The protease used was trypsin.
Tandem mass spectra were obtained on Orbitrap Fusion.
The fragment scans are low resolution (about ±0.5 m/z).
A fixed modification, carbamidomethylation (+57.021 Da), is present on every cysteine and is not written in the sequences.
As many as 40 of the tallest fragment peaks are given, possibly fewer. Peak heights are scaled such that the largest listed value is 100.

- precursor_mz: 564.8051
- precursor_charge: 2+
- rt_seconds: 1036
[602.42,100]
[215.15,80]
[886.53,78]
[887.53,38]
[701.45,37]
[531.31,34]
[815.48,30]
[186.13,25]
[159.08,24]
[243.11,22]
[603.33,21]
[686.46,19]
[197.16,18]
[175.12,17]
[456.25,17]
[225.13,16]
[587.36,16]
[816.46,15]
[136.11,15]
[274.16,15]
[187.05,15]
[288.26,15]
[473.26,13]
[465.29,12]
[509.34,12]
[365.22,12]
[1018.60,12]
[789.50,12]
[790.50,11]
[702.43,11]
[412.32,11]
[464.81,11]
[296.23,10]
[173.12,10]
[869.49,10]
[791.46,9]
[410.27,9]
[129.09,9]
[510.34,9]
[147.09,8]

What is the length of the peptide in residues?
Number of residues: 10.

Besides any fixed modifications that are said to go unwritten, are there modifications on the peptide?
No reportable modification.

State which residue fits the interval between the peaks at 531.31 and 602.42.
Observed 71.11, residue mass 71.04, matched to alanine (A).

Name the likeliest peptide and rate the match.
EIANVANEIR
How sure: 99%

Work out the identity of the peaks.
175.12 [y1], 215.15 [a2], 225.13 [b2-H2O], 243.11 [b2], 288.26 [y2], 296.23 [b3-H2O], 410.27 [b4-H2O], 509.34 [b5-H2O], 531.31 [y4], 602.42 [y5], 603.33 [y5 M+1], 701.45 [y6], 702.43 [y6 M+1], 815.48 [y7], 816.46 [y7 M+1], 869.49 [y8-NH3], 886.53 [y8], 887.53 [y8 M+1]

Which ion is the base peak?
m/z 602.42 corresponds to y5, i.e. the last 5 residues (ANEIR), charge 1+.